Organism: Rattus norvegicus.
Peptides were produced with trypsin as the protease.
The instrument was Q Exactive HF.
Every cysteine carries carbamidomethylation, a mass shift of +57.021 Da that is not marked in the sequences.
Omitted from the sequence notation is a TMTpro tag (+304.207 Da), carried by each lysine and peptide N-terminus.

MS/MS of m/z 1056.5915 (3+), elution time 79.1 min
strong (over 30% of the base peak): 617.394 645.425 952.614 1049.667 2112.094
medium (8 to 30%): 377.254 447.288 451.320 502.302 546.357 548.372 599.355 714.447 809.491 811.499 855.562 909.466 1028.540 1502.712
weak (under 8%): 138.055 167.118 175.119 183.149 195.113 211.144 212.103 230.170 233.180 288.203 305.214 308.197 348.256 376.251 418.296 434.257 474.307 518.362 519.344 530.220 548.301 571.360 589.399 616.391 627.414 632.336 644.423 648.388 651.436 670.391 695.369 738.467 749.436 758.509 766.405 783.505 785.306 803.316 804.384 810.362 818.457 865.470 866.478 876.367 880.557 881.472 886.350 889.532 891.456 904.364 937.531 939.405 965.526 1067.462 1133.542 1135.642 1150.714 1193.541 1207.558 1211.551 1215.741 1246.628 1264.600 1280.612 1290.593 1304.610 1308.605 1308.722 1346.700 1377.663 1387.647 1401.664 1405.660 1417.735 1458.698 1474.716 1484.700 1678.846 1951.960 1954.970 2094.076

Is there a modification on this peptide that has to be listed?
No, there is none to report.

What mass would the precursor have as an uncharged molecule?
(m/z − 1.00728) × 3 = 3166.753 Da.

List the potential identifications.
{"AAVAPPPPPLPGSSNSGSETPPPLPPK": "99%"}

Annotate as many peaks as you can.
* 645.425 = y3
* 1049.667 = y7
* 617.394 = b4
* 952.614 = y6
* 599.355 = int PPPPPL
* 714.447 = b5
* 546.357 = b3
* 451.320 = y1
* 548.372 = y2
* 855.562 = y5
* 447.288 = b2
* 811.499 = b6
* 502.302 = int PPPPL
* 1215.741 = b10
* 195.113 = int PP
* 308.197 = int PPL
* 1150.714 = y8
* 376.251 = b1
* 758.509 = y4
* 518.362 = a3
* 305.214 = tag ion
* 167.118 = int PP-28
* 783.505 = a6
* 183.149 = int PL-28
* 530.220 = int PGSSNS
* 589.399 = a4
* 211.144 = int PL
* 348.256 = a1
* 627.414 = y3-18